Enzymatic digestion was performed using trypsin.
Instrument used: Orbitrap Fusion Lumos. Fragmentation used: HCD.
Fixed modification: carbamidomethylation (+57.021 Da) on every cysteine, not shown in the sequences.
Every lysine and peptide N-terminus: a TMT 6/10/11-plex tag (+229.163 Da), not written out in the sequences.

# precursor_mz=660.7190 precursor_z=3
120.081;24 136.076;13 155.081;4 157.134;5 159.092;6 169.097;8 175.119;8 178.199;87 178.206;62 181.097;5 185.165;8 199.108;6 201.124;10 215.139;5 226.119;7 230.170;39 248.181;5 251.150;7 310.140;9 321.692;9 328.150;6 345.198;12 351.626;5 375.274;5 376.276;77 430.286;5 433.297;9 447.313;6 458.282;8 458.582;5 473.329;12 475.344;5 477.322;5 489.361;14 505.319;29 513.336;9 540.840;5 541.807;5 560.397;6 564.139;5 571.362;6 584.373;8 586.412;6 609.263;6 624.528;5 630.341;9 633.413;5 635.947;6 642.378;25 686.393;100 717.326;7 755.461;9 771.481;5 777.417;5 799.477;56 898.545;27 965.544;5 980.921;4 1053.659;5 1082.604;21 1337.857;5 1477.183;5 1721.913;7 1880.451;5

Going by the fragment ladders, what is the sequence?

The precursor sits at m/z 660.7190 with charge 3+, so the neutral mass is 1979.135 Da.

Start at 19.018 (water plus a proton) and follow the y series from the C-terminus:
y1 376.276: +357.258 = K(+229.16)
y2 505.319: +129.043 = perhaps E
y3 642.378: +137.059 = H
y4 755.461: +113.083 = L/I
y? 1082.604: +327.143 = an unresolved gap
End of the y ladder to MH+: 897.54 = an unresolved gap

b series | from N-terminus | start H+ (1.007):
b1 345.198: +344.191 = D with the terminal +229.16
b2 458.282: +113.084 = L/I
b3 571.362: +113.080 = L/I
b4 686.393: +115.031 = D
b5 799.477: +113.084 = L/I
b6 898.545: +99.068 = V

That gives DLLDLV<327.143>LH<129.043>K; these steps do not settle the rest. Any L could be I.

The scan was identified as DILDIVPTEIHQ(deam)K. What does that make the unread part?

PTE weighs 327.143, for the gap of 327.143.
Q(deam) weighs 129.043, for the gap of 129.043.
The peptide's calculated mass is 1979.134 Da.

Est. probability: 99%
Fragment ions: 181.097 [internal PT-H2O] | 199.108 [internal PT] | 230.170 [cleaved tag] | 251.150 [internal IH] | 310.140 [internal PTE-H2O] | 321.692 [y3^2] | 328.150 [internal PTE] | 345.198 [b1] | 376.276 [y1] | 430.286 [a2] | 458.282 [b2] | 505.319 [y2] | 541.807 [y7^2] | 571.362 [b3] | 642.378 [y3] | 686.393 [b4] | 755.461 [y4] | 771.481 [a5] | 799.477 [b5] | 898.545 [b6] | 1082.604 [y7]